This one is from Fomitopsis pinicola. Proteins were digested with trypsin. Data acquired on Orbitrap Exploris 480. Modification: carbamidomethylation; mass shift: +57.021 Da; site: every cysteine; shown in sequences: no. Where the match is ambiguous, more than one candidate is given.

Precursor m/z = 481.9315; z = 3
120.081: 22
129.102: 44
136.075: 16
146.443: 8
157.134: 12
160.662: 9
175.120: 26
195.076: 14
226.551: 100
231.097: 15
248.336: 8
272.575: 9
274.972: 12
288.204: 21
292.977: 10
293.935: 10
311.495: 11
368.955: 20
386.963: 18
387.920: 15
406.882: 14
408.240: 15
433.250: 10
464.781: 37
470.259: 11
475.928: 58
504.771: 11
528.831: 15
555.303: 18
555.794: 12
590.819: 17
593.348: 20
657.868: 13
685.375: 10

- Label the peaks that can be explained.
  175.120 y1, 288.204 y2, 408.240 y6++, 464.781 y7++, 528.831 y8++, 593.348 y9++, 657.868 y10++, 231.097 a2, 475.928 prec-H2O+++

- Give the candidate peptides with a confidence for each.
  EEEKLREIELR, 99%